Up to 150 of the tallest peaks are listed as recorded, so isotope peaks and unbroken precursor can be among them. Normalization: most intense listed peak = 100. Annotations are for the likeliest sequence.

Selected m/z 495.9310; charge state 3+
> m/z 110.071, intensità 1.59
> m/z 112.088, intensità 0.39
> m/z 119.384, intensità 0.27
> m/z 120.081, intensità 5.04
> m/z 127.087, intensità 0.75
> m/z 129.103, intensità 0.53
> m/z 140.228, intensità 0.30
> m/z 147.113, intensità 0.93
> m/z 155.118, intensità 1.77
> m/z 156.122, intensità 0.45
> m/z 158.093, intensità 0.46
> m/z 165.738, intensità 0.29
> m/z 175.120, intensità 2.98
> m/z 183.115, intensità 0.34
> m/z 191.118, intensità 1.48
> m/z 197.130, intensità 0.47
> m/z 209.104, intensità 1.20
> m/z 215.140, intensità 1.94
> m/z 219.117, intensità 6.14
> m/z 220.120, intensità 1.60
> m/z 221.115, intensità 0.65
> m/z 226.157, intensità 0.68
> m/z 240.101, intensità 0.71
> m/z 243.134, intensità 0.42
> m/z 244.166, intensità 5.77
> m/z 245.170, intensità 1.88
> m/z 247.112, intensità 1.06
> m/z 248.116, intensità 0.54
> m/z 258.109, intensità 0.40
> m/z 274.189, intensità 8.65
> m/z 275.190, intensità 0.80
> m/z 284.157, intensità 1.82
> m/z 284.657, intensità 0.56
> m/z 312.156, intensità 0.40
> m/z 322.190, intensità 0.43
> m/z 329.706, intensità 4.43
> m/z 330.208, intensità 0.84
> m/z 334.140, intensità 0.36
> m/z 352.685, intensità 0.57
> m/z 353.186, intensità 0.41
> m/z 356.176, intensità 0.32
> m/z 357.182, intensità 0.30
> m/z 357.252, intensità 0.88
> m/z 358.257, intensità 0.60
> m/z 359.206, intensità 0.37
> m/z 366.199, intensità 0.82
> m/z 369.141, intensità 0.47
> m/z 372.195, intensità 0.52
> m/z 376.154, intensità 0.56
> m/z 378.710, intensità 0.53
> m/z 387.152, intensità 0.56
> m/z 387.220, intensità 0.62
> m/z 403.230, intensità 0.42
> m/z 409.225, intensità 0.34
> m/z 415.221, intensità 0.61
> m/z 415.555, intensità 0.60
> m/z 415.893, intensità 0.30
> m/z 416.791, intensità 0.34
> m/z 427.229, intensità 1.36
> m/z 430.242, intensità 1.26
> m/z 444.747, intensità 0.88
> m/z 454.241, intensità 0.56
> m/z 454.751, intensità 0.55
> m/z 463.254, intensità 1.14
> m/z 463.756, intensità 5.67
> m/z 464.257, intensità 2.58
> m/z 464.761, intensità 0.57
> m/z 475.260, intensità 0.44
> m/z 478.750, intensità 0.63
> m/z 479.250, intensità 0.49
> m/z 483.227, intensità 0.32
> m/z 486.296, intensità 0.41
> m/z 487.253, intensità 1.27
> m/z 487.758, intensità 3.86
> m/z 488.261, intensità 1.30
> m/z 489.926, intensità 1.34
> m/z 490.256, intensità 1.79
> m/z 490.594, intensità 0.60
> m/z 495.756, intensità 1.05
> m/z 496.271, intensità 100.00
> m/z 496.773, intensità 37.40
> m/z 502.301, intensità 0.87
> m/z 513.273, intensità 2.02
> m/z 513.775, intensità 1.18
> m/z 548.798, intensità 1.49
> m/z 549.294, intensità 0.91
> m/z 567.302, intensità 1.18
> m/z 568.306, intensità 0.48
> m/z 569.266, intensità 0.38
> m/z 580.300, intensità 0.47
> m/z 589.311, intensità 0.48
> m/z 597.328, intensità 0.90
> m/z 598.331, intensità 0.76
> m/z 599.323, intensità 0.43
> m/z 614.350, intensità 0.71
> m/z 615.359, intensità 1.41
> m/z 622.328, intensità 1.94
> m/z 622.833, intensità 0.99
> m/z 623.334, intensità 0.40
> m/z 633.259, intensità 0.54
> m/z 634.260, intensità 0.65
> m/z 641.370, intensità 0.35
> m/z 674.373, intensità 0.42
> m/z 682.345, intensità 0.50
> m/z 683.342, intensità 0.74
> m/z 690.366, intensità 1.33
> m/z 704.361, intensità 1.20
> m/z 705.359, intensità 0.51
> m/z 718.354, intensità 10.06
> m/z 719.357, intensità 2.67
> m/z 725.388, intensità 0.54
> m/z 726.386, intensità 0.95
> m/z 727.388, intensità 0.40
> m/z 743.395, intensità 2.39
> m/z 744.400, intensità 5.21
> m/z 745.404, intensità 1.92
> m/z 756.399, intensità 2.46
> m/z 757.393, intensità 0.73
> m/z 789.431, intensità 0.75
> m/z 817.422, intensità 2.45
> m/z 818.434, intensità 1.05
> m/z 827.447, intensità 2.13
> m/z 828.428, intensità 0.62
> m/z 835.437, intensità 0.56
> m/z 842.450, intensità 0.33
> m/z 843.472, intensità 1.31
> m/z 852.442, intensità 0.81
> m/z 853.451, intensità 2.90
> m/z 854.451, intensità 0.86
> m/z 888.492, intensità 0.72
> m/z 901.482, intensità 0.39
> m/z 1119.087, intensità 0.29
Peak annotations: 175.120: y1 +R | 359.206: y3 +SP | 430.242: y4 +A | 567.302: y5 +H | 284.157: y5 2+ | 704.361: y6 +H | 352.685: y6 2+ | 409.225: y7 2+ +I | 888.492: y8 +A | 444.747: y8 2+ | 513.273: y9 2+ +H | 548.798: y10 2+ +A | 366.199: y10 3+ | 622.328: y11 2+ +F | 415.221: y11 3+ | 243.134: b2 +EL | 158.093: y1-NH3 | 372.195: b3-H2O | 580.300: b5-H2O | 901.482: b8-H2O | 215.140: a2 | 489.926: parent-H2O 3+ | 490.256: parent-NH3 3+ | 322.190: internal HAI | 356.176: internal FAH | 110.071: immonium H | 112.088: immonium R-NH3 | 120.081: immonium F | 284.657: y5 2+ 13C | 353.186: y6 2+ 13C | 415.555: y11 3+ 13C | 415.893: y11 3+ 13C2 | 490.594: parent-NH3 3+ 13C | 513.775: y9 2+ 13C | 549.294: y10 2+ 13C | 568.306: y5 13C | 622.833: y11 2+ 13C | 623.334: y11 2+ 13C2 | 705.359: y6 13C
Possible peptides:
1) ELFAHAIHHASPR [99%]
Mods: none
Molecular formula: C67H100N22O17
Error: +5.0 ppm
Share of listed intensity explained: 13%
Bond coverage: 10 of 12
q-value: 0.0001
Order not shown by the fragments: E1-L2, S11-P12
Probably mixed in: M(+15.99)VEQELPK [z=2] - 147.113: y1 | 244.166: y2 | 247.112: b2 | 357.252: y3 | 376.154: b3 | 486.296: y4 | 614.350: y5 | 633.259: b5 | 743.395: y6

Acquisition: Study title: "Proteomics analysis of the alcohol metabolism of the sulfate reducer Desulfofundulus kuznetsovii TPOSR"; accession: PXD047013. The origin of the sample is Desulfofundulus sp. TPOSR. Experimental condition: strain: TPOSR (DSM 110707); genome: GCF_011393055.1; material: cells; treatment: lactate (20 mM) as electron donor; time: mid-exponential phase. The sample was digested using trypsin. Spectra were recorded on Orbitrap Exploris 480 using HCD fragmentation.